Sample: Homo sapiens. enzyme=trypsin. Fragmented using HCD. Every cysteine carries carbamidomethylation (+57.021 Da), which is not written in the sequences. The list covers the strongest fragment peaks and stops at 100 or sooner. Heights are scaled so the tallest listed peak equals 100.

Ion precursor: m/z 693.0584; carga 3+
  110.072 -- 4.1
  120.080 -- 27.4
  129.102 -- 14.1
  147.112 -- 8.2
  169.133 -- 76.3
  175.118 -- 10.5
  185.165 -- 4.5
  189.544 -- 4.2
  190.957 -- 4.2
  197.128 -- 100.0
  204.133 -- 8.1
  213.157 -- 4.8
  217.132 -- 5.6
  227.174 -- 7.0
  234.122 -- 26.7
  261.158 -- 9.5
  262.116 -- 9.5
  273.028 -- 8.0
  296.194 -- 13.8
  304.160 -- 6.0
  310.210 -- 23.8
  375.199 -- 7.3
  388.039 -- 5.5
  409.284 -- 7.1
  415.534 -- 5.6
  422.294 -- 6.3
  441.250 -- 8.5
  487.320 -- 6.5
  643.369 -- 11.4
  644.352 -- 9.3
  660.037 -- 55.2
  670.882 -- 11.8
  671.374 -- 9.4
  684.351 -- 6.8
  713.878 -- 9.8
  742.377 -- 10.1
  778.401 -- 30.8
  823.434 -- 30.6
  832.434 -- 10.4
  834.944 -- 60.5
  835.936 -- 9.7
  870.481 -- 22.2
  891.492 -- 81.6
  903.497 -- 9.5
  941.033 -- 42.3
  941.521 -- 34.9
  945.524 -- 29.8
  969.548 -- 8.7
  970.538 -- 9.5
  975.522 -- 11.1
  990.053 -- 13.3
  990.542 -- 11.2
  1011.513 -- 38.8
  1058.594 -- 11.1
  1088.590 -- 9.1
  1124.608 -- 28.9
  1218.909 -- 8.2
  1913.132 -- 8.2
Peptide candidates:
#1 VPVLLEEQSIVKYFKER (0.99)
Modified residues: none; Chemical formula: C97H157N23O27; Mass error: -4.1 ppm; Share of listed intensity explained: 56%; Residues whose order the peaks leave open: E7-I10, Y13-K15
Fragment assignments: {"y(1)": 175.118, "y(2)": 304.160, "y(5)": 742.377, "y(6)": 870.481, "y(7)": 969.548, "y(11)^2": 713.878, "y(12)^2": 778.401, "y(13)^2": 834.944, "y(14)^2": 891.492, "y(15)^2": 941.033, "y(16)^3": 660.037, "b(2)": 197.128, "b(3)": 296.194, "b(4)": 409.284, "a(2)": 169.133, "int(VL-CO)": 185.165, "int(VL)": 213.157, "int(LL)": 227.174, "int(PVL)": 310.210, "Imm-F": 120.080}